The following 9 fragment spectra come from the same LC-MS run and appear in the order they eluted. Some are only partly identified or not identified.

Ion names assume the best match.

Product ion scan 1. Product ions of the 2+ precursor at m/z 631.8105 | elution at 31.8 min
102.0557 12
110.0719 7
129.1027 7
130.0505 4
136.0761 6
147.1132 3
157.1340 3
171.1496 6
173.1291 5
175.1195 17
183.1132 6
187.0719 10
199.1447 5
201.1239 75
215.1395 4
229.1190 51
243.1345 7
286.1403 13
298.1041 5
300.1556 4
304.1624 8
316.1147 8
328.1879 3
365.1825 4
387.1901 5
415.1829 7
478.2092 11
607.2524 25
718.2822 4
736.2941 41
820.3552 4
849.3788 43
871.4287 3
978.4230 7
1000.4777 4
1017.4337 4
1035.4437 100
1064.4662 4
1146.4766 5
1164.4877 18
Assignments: -
ID: unassigned

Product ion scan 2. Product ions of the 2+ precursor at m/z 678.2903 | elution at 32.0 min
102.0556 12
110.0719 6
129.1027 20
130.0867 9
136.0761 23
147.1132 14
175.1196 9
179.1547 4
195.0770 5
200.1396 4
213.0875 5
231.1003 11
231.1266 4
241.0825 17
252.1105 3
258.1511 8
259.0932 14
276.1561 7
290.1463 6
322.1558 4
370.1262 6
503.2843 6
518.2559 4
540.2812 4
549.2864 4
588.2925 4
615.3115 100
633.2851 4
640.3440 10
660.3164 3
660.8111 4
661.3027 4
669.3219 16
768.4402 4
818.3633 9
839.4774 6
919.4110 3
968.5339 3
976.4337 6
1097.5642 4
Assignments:
102.0556  a1
136.0761  Imm-Y
175.1196  y1
290.1463  y2
518.2559  y4
633.2851  y5
818.3633  y7
919.4110  y8
976.4337  y9
ID: ESYGTGQDIDDR
Estimated probability: 95%
Explained intensity: 20%
Specificity: one end was not made by the enzyme

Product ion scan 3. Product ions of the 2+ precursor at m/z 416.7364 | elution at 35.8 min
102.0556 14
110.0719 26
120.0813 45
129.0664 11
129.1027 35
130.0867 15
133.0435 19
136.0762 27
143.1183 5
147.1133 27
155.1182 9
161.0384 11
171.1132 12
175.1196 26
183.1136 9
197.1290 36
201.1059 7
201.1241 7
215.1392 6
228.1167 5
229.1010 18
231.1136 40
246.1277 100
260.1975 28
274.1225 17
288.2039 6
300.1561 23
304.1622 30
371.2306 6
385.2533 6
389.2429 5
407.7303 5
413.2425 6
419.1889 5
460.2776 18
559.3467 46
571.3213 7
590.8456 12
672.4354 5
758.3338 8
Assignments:
102.0556  Imm-E
129.1027  y1-H2O
130.0867  y1-NH3
133.0435  a1
147.1133  y1
246.1277  a2
260.1975  y2
274.1225  b2
300.1561  int(VAE)
371.2306  y3-H2O
389.2429  y3
407.7303  p-H2O++
413.2425  int(IVAE)
460.2776  y4
559.3467  y5
672.4354  y6
ID: C[Carbamidomethyl]IVAEIK
Estimated probability: 99%
Explained intensity: 50%
Specificity: one end was not made by the enzyme

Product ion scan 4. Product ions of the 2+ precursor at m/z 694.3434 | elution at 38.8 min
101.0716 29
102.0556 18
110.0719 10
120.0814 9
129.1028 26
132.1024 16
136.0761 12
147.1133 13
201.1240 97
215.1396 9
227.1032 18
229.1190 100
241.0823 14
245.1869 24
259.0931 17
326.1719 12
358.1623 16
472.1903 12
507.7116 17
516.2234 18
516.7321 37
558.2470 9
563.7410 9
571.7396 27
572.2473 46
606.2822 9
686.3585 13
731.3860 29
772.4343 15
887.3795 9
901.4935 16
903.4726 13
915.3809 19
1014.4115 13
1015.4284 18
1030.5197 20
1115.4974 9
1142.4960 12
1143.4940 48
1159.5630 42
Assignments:
101.0716  Imm-Q
102.0556  Imm-E
132.1024  y1
201.1240  a2
229.1190  b2
241.0823  int(EE-H2O)
245.1869  y2
259.0931  int(EE)
358.1623  b3
563.7410  b9-NH3++
572.2473  b9++
772.4343  y6
1015.4284  b8
1030.5197  y8
1115.4974  a9
1143.4940  b9
1159.5630  y9
ID: VEEEEERNQIL
Estimated probability: 99%
Explained intensity: 60%
Specificity: one end was not made by the enzyme

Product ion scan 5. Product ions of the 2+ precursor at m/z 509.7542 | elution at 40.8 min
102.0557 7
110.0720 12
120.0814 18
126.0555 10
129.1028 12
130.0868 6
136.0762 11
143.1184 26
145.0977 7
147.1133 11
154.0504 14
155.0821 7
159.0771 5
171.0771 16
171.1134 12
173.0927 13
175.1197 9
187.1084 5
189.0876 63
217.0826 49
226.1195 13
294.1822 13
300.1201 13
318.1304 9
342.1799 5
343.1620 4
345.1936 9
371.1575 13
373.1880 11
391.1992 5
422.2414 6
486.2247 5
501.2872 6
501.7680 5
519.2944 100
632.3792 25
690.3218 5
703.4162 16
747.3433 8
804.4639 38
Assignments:
110.0720  Imm-H
120.0814  Imm-F
143.1184  a2
171.1134  b2
187.1084  y2-H2O
342.1799  y3
690.3218  y7
747.3433  y8
ID: GLTGGFGSHSV
Estimated probability: 90%
Explained intensity: 15%
Specificity: one end was not made by the enzyme

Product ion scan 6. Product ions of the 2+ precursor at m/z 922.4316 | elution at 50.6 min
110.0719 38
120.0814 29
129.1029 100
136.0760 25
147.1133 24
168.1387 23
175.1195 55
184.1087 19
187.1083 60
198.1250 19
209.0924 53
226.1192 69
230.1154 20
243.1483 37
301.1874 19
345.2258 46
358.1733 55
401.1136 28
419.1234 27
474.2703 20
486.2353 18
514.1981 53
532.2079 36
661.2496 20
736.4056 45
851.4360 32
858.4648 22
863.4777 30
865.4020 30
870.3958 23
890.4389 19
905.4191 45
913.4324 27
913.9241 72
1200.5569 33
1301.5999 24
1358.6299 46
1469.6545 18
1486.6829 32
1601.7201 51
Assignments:
136.0760  Imm-Y
175.1195  y1
226.1192  b2-NH3
243.1483  b2
345.2258  y3
358.1733  b3
474.2703  y4
486.2353  b4
736.4056  y6
851.4360  y7
865.4020  y14++
913.4324  p-H2O++
913.9241  p-NH3++
1200.5569  y9
1301.5999  y10
1358.6299  y11
1469.6545  y12-NH3
1486.6829  y12
1601.7201  y13
ID: NKDQGTYE[Carbamidomethyl]DYVEGLR
Estimated probability: 70%
Not ruled out: something unlisted (confidence 30%)

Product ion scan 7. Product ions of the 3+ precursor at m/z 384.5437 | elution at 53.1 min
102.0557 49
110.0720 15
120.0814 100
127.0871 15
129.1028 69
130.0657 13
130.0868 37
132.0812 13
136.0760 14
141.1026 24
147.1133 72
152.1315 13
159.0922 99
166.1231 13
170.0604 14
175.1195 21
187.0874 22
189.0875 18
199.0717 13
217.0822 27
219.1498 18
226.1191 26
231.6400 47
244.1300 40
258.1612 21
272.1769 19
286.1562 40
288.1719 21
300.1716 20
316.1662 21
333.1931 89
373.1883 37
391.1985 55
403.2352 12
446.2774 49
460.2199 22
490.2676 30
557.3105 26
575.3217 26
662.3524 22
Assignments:
102.0557  Imm-E
120.0814  Imm-F
129.1028  y1-H2O
130.0868  y1-NH3
147.1133  y1
159.0922  Imm-W
189.0875  int(SE-CO)
199.0717  int(SE-H2O)
217.0822  int(SE)
226.1191  b2-H2O
244.1300  b2
272.1769  int(LW-CO)
300.1716  int(LW)
316.1662  y2-NH3
333.1931  y2
373.1883  b3-H2O
391.1985  b3
446.2774  y3
490.2676  b4
557.3105  y4-H2O
575.3217  y4
662.3524  y5
ID: DKFVSELWK
Estimated probability: 99%
Explained intensity: 72%
Specificity: one end was not made by the enzyme

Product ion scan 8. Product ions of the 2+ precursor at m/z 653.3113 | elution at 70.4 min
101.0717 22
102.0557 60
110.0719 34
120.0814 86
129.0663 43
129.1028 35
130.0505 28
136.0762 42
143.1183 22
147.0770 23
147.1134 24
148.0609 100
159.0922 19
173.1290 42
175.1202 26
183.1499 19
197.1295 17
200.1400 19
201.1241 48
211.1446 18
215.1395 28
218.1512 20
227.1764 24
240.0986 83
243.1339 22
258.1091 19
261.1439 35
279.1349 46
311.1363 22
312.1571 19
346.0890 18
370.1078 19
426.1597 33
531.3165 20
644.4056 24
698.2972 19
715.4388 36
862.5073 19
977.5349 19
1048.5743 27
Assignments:
102.0557  Imm-E
130.0505  y1-H2O
148.0609  y1
243.1339  y2-H2O
261.1439  y2
698.2972  b7-H2O
ID: VDDDLGTIESLE
Estimated probability: 60%
Not ruled out: something unlisted (confidence 40%)

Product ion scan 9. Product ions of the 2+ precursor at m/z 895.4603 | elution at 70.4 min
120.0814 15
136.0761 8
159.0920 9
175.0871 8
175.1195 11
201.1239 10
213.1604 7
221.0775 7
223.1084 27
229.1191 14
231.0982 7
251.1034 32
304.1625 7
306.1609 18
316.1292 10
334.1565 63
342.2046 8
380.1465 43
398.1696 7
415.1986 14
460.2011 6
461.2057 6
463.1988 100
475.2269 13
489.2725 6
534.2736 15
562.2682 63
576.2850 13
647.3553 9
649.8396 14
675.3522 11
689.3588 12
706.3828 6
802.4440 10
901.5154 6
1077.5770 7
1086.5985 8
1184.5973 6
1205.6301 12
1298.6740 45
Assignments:
136.0761  Imm-Y
175.1195  y1
201.1239  a2
229.1191  b2
534.2736  y4-H2O
1077.5770  y9
1205.6301  y11
ID: VEGDALGAGLLQNYVDR
Estimated probability: 55%
Not ruled out: EVLTEDKC[Carbamidomethyl]LQRQNR as its M+1 isotope (confidence 5%); something unlisted (confidence 40%)
The fragments do not clearly separate these candidates.

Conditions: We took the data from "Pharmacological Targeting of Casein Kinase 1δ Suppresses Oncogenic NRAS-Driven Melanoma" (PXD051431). The sample derives from Homo sapiens. Sample conditions: strain: SK-MEL-103; material: cells; treatment: bait: FLAG-S-NRAS Q61R; extract: tandem affinity purification (anti-FLAG then S-protein). Cleaved with trypsin. Fragment spectra were generated by HCD and measured on Q Exactive.